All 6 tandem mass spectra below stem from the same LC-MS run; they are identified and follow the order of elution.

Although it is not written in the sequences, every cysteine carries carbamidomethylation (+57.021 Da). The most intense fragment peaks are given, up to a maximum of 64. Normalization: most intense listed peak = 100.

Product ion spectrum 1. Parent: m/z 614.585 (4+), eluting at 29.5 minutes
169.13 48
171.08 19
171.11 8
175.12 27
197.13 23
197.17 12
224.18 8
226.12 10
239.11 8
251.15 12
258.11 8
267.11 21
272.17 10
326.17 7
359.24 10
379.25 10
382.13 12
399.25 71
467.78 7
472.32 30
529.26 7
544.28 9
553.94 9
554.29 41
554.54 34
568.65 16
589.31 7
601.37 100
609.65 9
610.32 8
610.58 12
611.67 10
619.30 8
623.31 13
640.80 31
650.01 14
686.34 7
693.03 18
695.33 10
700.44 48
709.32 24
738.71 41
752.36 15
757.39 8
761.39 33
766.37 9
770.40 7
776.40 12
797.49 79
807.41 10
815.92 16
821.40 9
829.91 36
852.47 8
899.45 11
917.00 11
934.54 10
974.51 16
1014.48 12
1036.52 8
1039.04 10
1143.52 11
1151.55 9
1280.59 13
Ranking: {"KIHEN[+0.9840]EKRLEAGDHPVELLAR": "very high"}
Monoisotopic mass: 2454.2979 Da
Cleavages seen: 13 of 20
Species: Homo sapiens
Observed mass: 2454.311 Da
Annotation: 175.12 y1+, 359.24 y3+, 472.32 y4+, 601.37 y5+, 700.44 y6+, 797.49 y7+, 399.25 y7++, 934.54 y8+, 467.78 y8++, 568.65 y15+++, 917.00 y16++, 611.67 y16+++, 974.51 y17++, 650.01 y17+++, 1039.04 y18++, 693.03 y18+++, 738.71 y19+++, 554.29 y19++++, 776.40 y20+++, 379.25 b3+, 623.31 b5+, 752.36 b6+, 761.39 b13++, 829.91 b14++, 224.18 b2-H2O+, 821.40 b14-NH3++, 610.32 precursor-NH3++++, 169.13 int(PV-CO), 197.13 int(PV), 239.11 int(HE-CO), 251.15 int(IH), 258.11 int(EAG), 267.11 int(HE), 326.17 int(PVE), 382.13 int(HEN[+0.9840]), 554.54 y19++++ isotope, 610.58 precursor-NH3++++ isotope

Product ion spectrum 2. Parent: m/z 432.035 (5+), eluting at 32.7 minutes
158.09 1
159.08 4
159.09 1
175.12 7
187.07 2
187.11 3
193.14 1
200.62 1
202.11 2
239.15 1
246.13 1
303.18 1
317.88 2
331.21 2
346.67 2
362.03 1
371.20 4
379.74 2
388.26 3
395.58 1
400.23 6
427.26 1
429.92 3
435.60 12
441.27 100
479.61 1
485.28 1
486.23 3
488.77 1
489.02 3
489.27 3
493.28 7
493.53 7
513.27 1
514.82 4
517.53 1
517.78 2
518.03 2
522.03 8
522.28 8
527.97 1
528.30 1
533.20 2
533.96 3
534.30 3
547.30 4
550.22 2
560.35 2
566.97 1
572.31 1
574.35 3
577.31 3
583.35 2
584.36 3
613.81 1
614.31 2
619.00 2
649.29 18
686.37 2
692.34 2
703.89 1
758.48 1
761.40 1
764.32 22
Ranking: {"ADVRDYDHRVLLRFPQR": "very high"}
Monoisotopic mass: 2155.1399 Da
Cleavages seen: 11 of 16
Species: Homo sapiens
Observed mass: 2155.139 Da
Annotation: 175.12 y1+, 303.18 y2+, 400.23 y3+, 200.62 y3++, 547.30 y4+, 514.82 y8++, 395.58 y9+++, 441.27 y10+++, 479.61 y11+++, 533.96 y12+++, 572.31 y13+++, 187.07 b2+, 158.09 y1-NH3+, 686.37 y5-NH3+, 584.36 y9-NH3++, 159.08 a2+, 371.20 int(DVR), 486.23 int(DVRD), 550.22 int(RDYD), 534.30 y12+++ isotope

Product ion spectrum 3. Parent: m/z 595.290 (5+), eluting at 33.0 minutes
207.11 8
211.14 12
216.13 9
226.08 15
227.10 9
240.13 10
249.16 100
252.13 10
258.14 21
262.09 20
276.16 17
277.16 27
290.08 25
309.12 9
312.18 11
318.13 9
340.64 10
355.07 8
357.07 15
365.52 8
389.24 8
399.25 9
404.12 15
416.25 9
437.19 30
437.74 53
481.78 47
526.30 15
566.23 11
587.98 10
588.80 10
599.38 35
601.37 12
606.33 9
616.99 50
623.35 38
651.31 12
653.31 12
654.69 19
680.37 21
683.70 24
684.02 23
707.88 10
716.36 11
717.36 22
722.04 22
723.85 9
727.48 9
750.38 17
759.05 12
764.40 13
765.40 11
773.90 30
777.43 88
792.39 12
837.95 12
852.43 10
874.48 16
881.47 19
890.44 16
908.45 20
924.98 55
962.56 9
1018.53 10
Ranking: {"YICENQDSISSKLKECCEKPLLEK via the M+1 peak": "high"}
Monoisotopic mass: 2970.4137 Da
Cleavages seen: 16 of 23
Species: Homo sapiens
Observed mass: 2971.414 Da (M+1 peak)
Annotation: 276.16 y2+, 389.24 y3+, 599.38 y5+, 727.48 y6+, 653.31 y10++, 717.36 y11++, 773.90 y12++, 837.95 y13++, 881.47 y14++, 587.98 y14+++, 924.98 y15++, 616.99 y15+++, 654.69 y16+++, 683.70 y17+++, 722.04 y18+++, 277.16 b2+, 437.19 b3+, 566.23 b4+, 258.14 y2-H2O+, 765.40 y12-NH3++, 249.16 a2+, 211.14 int(PL), 216.13 int(SK), 262.09 int(CE-CO), 290.08 int(CE), 404.12 int(CEN), 416.25 int(ISSK)

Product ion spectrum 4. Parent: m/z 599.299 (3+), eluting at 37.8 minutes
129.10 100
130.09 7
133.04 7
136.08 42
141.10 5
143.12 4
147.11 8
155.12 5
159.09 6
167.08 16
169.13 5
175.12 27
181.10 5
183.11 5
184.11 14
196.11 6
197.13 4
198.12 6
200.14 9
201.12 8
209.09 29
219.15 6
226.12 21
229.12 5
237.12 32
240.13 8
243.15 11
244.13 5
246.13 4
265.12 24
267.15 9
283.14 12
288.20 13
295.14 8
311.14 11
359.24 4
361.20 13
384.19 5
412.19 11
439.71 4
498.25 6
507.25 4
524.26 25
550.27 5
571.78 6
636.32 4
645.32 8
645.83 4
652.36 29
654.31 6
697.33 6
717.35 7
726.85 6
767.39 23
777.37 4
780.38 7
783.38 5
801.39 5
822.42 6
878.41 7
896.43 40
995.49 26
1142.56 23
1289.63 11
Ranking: {"NKTYFFVEDKYWR": "very high"}
Monoisotopic mass: 1794.8730 Da
Cleavages seen: 11 of 12
Species: Homo sapiens
Observed mass: 1794.875 Da
Annotation: 175.12 y1+, 361.20 y2+, 524.26 y3+, 652.36 y4+, 767.39 y5+, 384.19 y5++, 896.43 y6+, 995.49 y7+, 498.25 y7++, 1142.56 y8+, 571.78 y8++, 1289.63 y9+, 645.32 y9++, 726.85 y10++, 777.37 y11++, 243.15 b2+, 801.39 b6+, 878.41 y6-H2O+, 439.71 y6-H2O++, 226.12 b2-NH3+, 636.32 b5-H2O+, 783.38 b6-H2O+, 201.12 int(VE-CO), 229.12 int(VE), 237.12 int(TY-CO), 244.13 int(DK), 265.12 int(TY), 267.15 int(FF-CO), 283.14 int(YF-CO), 295.14 int(FF), 311.14 int(YF), 412.19 int(TYF), 136.08 immonium Y, 159.09 immonium W

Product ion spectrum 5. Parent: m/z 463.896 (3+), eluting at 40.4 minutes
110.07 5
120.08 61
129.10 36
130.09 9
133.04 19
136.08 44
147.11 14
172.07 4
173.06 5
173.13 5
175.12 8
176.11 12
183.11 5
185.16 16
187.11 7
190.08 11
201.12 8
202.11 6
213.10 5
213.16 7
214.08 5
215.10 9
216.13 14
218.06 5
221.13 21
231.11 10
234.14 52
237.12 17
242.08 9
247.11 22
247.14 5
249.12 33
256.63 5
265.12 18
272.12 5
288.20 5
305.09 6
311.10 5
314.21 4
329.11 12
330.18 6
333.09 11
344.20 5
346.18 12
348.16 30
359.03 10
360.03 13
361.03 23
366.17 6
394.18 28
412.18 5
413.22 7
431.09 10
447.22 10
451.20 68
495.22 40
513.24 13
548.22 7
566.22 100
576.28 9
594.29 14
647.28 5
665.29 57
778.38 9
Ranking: {"FTYTVLVDGCSK": "very high"}
Monoisotopic mass: 1388.6646 Da
Cleavages seen: 10 of 11
Species: Homo sapiens
Observed mass: 1388.666 Da
Annotation: 147.11 y1+, 234.14 y2+, 394.18 y3+, 451.20 y4+, 566.22 y5+, 665.29 y6+, 778.38 y7+, 249.12 b2+, 412.18 b3+, 513.24 b4+, 129.10 y1-H2O+, 130.09 y1-NH3+, 216.13 y2-H2O+, 548.22 y5-H2O+, 647.28 y6-H2O+, 231.11 b2-H2O+, 495.22 b4-H2O+, 594.29 b5-H2O+, 221.13 a2+, 173.06 int(DG), 173.13 int(TV-CO), 183.11 int(TV-H2O), 185.16 int(VL-CO), 187.11 int(VD-CO), 201.12 int(TV), 213.16 int(VL), 215.10 int(VD), 218.06 int(GC), 237.12 int(TY-CO), 247.11 int(TY-H2O), 265.12 int(TY), 272.12 int(VDG), 305.09 int(GCS), 314.21 int(TVL), 333.09 int(DGC), 120.08 immonium F, 133.04 immonium C(cam), 136.08 immonium Y

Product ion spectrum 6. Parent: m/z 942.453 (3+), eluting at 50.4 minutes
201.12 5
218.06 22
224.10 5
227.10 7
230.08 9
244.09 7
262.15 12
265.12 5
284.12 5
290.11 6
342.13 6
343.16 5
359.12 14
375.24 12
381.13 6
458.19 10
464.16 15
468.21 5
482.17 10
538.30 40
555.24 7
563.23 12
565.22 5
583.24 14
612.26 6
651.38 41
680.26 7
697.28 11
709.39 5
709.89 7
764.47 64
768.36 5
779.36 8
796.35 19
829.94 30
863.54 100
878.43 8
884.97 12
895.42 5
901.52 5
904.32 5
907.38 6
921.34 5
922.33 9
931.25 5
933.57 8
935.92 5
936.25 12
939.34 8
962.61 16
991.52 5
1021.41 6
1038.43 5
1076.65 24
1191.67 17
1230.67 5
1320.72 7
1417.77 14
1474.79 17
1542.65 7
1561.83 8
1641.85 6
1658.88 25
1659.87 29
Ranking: {"GCYTVDNEVQPSGPEDNVVIIYLSR via the M+1 peak": "high"}
Monoisotopic mass: 2823.3385 Da
Cleavages seen: 18 of 24
Species: Homo sapiens
Observed mass: 2824.337 Da (M+1 peak)
Annotation: 262.15 y2+, 375.24 y3+, 538.30 y4+, 651.38 y5+, 764.47 y6+, 863.54 y7+, 962.61 y8+, 1076.65 y9+, 1191.67 y10+, 1320.72 y11+, 1417.77 y12+, 709.39 y12++, 1474.79 y13+, 1561.83 y14+, 1658.88 y15+, 829.94 y15++, 218.06 b2+, 381.13 b3+, 482.17 b4+, 1038.43 b9+, 1641.85 y15-NH3+, 884.97 y16-H2O++, 464.16 b4-H2O+, 563.23 b5-H2O+, 921.34 b8-H2O+, 922.33 b8-NH3+, 1021.41 b9-NH3+, 201.12 int(TV), 227.10 int(PE), 230.08 int(DN), 244.09 int(NE), 265.12 int(YT), 284.12 int(GPE), 342.13 int(PED), 343.16 int(NEV), 359.12 int(DNE), 458.19 int(VDNE), 468.21 int(PSGPE), 555.24 int(PEDNV), 583.24 int(PSGPED), 709.89 y12++ isotope, 1659.87 y15+ isotope

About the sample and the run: Species of origin: Homo sapiens. For digestion, trypsin was used. The experiment used HCD for fragmentation.